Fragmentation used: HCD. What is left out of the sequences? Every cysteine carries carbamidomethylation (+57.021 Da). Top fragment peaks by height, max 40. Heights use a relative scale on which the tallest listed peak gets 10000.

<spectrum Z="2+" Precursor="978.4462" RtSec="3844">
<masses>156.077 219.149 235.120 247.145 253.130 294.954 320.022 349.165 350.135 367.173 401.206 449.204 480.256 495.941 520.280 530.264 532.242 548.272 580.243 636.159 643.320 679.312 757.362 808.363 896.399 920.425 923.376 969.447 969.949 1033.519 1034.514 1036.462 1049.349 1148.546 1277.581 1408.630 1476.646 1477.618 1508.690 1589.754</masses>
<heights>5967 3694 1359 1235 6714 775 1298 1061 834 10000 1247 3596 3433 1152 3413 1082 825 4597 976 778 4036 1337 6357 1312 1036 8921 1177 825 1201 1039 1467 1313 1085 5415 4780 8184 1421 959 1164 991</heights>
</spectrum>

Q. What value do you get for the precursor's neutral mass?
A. 1954.878 Da [(m/z − 1.00728) × 2].

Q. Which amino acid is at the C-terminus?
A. H, that is, histidine.

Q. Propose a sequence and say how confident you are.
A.
  VFSDVMEDLYNYINPH [99%]

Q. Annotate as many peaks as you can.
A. y1 +H 156.077 | y2 +P 253.130 | y3 +N 367.173 | y4 +I 480.256 | y5 +Y 643.320 | y6 +N 757.362 | y7 +Y 920.425 | y8 +L 1033.519 | y9 +D 1148.546 | y10 +E 1277.581 | y11 +M 1408.630 | b2 +VF 247.145 | b4 +SD 449.204 | b5 +V 548.272 | b6 +M 679.312 | b7 +E 808.363 | b8 +D 923.376 | b9 +L 1036.462 | b12 +YNY 1476.646 | y2-H2O 235.120 | y3-H2O 349.165 | b5-H2O 530.264 | a2 219.149 | a5 520.280 | precursor-H2O^2+ 969.447 | precursor-NH3^2+ 969.949 | internal-FSD 350.135

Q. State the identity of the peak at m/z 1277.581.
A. The peak at m/z 1277.581 is assigned to y10, which represents the last 10 residues (EDLYNYINPH), charge 1+.

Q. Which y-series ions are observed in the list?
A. y1, y2, y3, y4, y5, y6, y7, y8, y9, y10 and y11.